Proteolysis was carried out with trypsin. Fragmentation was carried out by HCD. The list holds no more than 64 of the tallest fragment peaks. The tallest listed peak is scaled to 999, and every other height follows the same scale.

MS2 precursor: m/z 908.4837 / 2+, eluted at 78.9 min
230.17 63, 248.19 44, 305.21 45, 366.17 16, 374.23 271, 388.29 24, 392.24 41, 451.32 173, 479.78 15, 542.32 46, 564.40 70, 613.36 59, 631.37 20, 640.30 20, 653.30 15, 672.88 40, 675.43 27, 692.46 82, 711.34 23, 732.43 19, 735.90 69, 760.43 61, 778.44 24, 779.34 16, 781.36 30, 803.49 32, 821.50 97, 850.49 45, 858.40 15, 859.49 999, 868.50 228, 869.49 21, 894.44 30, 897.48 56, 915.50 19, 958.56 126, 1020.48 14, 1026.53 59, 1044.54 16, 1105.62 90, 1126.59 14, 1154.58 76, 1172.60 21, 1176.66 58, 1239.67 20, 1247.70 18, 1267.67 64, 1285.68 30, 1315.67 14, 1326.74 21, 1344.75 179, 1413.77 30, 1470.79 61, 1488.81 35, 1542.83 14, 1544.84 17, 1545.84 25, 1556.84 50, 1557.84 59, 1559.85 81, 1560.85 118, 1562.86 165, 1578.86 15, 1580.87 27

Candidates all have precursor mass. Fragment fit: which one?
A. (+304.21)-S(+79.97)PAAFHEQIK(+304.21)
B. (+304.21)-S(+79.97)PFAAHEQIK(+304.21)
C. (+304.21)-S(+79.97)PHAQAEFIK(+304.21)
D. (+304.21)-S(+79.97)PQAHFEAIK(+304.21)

A
How many b and y ions match? 14 for A, 10 for B, 5 for C and 5 for D.

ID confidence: 99%
Fragment matches: whole tag at 305.21 | y1 at 451.32 | y5^2 at 479.78 | b3-H3PO4 at 542.32 | y2 at 564.40 | b4-H3PO4 at 613.36 | b3 at 640.30 | int(PAAFHE) at 653.30 | y9^2 at 672.88 | y3-NH3 at 675.43 | y3 at 692.46 | b4 at 711.34 | b5-H3PO4 at 760.43 | y4-H2O at 803.49 | y4 at 821.50 | b5 at 858.40 | precursor-H3PO4^2 at 859.49 | b6-H3PO4 at 897.48 | y5 at 958.56 | b7-H3PO4 at 1026.53 | y6 at 1105.62 | b8-H3PO4 at 1154.58 | y7 at 1176.66 | y8 at 1247.70 | b9-H3PO4 at 1267.67 | y9-H2O at 1326.74 | y9 at 1344.75